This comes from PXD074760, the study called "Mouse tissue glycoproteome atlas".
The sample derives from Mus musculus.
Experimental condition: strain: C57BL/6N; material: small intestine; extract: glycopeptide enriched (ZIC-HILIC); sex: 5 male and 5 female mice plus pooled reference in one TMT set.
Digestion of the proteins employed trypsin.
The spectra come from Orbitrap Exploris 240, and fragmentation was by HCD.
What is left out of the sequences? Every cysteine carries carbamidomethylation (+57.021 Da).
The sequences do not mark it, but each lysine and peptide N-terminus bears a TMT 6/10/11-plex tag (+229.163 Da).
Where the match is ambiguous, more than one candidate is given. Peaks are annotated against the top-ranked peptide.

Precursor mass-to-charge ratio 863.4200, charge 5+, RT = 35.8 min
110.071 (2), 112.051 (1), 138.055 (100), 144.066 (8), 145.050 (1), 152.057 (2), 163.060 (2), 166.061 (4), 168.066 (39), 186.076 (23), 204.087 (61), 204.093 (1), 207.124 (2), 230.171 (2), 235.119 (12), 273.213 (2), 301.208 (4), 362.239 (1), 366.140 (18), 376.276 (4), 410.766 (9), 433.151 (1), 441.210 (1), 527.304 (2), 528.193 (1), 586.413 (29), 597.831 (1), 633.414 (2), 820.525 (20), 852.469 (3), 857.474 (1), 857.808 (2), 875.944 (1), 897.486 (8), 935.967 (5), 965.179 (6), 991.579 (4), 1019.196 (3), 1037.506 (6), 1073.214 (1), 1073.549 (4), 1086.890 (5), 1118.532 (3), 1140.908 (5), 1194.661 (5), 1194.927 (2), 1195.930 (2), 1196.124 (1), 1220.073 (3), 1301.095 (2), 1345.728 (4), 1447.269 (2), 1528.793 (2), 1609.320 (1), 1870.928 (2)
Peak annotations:
ion	m/z
y1	376.276
y3	586.413
y4++	362.239
y5	820.525
y5++	410.766
b1	301.208
b3	527.304
b6	852.469
a1	273.213
ox HexNAc fragment	138.055
ox HexNAc fragment	144.066
ox HexNAc-2H2O	168.066
ox HexNAc-H2O	186.076
ox HexNAc	204.087
ox HexHexNAc	366.140
ox Hex2HexNAc	528.193
Y1+++	897.486
Y2+++	965.179
Y3+++	1019.196
Y4+++	1073.214
Y1++	1345.728
Y2++	1447.269
Y4++	1609.320
internal PH-CO	207.124
internal PH	235.119
immonium H	110.071
intact tag	230.171
Y4+++ isotope	1073.549
Rank 1: APEPVEIRENSTDPHPIK with an N-glycan of about 1826 Da, composition not settled (90%)
Neutral mass: 4312.064 Da